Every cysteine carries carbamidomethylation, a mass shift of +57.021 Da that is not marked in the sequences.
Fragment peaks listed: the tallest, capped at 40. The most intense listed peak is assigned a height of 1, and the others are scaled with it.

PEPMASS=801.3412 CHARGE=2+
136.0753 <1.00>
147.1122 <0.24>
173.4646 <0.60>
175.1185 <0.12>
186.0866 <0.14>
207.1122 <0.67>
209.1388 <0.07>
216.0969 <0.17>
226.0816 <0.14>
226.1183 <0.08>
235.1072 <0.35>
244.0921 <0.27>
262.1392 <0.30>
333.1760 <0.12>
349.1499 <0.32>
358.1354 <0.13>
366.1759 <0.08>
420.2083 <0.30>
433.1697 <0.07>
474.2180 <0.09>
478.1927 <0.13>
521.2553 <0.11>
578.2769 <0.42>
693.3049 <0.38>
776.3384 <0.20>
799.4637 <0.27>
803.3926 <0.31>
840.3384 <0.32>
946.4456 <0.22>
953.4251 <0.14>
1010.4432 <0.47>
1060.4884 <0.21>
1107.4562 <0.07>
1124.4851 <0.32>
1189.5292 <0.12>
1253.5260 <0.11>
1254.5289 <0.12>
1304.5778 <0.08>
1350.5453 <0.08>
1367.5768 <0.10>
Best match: YANENGLM(+15.99)DGTSADK
Estimated confidence: high
Chemical formula: C64H100N18O28S; Monoisotopic mass: 1600.6675 Da; Matched intensity: 81%; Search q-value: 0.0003; Residues whose order the peaks leave open: Y1-A2
Annotated peaks:
136.0753 <1.00> imm(Y)
147.1122 <0.24> y1+
173.4646 <0.60> ?
175.1185 <0.12> ?
186.0866 <0.14> internal AN
207.1122 <0.67> a2+
209.1388 <0.07> ?
216.0969 <0.17> internal NE-CO
226.0816 <0.14> internal NE-H2O
226.1183 <0.08> ?
235.1072 <0.35> b2+
244.0921 <0.27> internal NE
262.1392 <0.30> y2+
333.1760 <0.12> y3+
349.1499 <0.32> b3+
358.1354 <0.13> internal NEN
366.1759 <0.08> ?
420.2083 <0.30> y4+
433.1697 <0.07> ?
474.2180 <0.09> ?
478.1927 <0.13> b4+
521.2553 <0.11> y5+
578.2769 <0.42> y6+
693.3049 <0.38> y7+
776.3384 <0.20> y8-CH4SO+
799.4637 <0.27> ?
803.3926 <0.31> ?
840.3384 <0.32> y8+
946.4456 <0.22> y10-CH4SO+
953.4251 <0.14> y9+
1010.4432 <0.47> y10+
1060.4884 <0.21> y11-CH4SO+
1107.4562 <0.07> y11-NH3+
1124.4851 <0.32> y11+
1189.5292 <0.12> y12-CH4SO+
1253.5260 <0.11> y12+
1254.5289 <0.12> y12+ 13C
1304.5778 <0.08> ?
1350.5453 <0.08> y13-NH3+
1367.5768 <0.10> y13+

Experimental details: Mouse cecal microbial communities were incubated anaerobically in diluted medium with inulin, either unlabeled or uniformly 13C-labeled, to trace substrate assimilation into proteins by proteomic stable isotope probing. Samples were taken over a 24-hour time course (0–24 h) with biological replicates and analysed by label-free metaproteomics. Cleaved with trypsin. For these measurements the instrument was Orbitrap Fusion and fragmentation was done by HCD.